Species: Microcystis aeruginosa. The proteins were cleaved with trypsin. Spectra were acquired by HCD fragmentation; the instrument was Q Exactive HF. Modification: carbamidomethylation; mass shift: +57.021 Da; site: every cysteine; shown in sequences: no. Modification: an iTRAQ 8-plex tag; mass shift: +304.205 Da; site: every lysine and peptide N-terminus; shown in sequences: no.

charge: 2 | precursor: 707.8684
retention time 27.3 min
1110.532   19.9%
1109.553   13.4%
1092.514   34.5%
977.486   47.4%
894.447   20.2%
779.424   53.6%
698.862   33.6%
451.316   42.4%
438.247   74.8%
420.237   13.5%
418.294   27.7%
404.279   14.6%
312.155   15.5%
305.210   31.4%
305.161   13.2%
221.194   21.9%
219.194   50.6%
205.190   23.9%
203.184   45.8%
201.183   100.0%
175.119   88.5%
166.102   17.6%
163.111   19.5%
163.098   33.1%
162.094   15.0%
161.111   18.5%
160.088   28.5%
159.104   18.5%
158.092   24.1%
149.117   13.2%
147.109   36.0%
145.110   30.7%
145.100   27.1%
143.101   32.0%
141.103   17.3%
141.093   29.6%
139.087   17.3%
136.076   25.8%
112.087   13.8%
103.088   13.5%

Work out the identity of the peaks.
y1 +R 175.119 | y6 779.424 | y7 +D 894.447 | b1 +D 420.237 | y1-NH3 158.092 | y2-NH3 305.161 | y8-H2O 977.486 | parent-H2O++ 698.862 | R-NH3 immonium 112.087

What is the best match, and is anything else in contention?
DTDLLACFR
Certainty: confident
Not ruled out: n/a